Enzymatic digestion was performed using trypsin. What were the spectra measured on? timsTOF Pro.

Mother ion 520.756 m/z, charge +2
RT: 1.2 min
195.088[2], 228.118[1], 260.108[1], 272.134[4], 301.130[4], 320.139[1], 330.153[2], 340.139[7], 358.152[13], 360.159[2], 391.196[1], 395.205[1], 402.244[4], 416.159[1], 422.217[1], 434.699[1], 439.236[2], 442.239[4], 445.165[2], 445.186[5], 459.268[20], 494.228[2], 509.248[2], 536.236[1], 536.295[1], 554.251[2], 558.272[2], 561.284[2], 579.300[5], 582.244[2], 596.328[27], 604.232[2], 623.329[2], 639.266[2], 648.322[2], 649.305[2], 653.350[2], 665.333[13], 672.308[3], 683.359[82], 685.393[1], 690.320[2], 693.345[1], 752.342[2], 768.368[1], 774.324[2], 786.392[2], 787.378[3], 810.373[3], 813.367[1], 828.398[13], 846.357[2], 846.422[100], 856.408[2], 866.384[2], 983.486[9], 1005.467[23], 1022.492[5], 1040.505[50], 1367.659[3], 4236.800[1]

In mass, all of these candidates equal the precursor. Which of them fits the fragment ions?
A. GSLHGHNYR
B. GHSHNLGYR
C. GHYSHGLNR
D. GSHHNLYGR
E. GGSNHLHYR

GHYSHGLNR, option C. Matched b and y ions per candidate: 3 for A, 5 for B, 14 for C, 3 for D and 2 for E.

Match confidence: very high
Assignments: 195.088 -> b2 | 272.134 -> y2-NH3 | 301.130 -> internal-HY | 320.139 -> b6^2 | 330.153 -> a3 | 340.139 -> b3-H2O | 358.152 -> b3 | 395.205 -> internal-SHGL | 402.244 -> y3 | 422.217 -> internal-HGLN | 442.239 -> y4-NH3 | 445.186 -> b4 | 459.268 -> y4 | 554.251 -> a5 | 579.300 -> y5-NH3 | 582.244 -> b5 | 596.328 -> y5 | 639.266 -> b6 | 683.359 -> y6 | 752.342 -> b7 | 846.422 -> y7 | 866.384 -> b8 | 983.486 -> y8 | 1040.505 -> precursor